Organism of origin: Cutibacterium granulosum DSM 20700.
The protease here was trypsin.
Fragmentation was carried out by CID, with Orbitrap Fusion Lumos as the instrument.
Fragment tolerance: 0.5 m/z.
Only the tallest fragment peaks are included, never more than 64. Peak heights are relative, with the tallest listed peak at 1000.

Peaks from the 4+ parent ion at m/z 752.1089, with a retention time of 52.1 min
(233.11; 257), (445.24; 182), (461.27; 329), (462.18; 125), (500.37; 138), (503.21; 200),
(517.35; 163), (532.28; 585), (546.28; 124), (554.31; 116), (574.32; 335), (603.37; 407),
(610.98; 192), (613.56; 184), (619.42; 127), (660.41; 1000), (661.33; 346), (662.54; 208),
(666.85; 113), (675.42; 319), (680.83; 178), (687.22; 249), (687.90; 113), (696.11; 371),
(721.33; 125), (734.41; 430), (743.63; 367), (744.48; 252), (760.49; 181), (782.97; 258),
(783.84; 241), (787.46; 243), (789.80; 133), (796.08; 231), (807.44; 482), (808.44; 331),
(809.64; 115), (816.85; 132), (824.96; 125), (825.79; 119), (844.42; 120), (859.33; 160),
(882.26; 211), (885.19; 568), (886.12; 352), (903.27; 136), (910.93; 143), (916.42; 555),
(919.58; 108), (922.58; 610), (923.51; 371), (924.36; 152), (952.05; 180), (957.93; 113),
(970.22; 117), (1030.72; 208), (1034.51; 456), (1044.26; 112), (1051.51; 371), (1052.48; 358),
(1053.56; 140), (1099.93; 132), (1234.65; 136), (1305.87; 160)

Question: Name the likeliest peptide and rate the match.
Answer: FLTTAHDRYPNAMIHWEDFGAANATR - very strong, 99%

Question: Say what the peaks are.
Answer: 461.27: y4, 532.28: y5, 603.37: y6, 660.41: y7, 807.44: y8, 922.58: y9, 1051.51: y10, 619.42: y11^2+, 687.90: y12^2+, 824.96: y21^3+, 882.26: y23^3+, 816.85: b14^2+, 885.19: b15^2+, 1099.93: b18^2+, 782.97: b19^3+, 445.24: b4-H2O, 233.11: a2, 462.18: y4 13C, 661.33: y7 13C, 923.51: y9 13C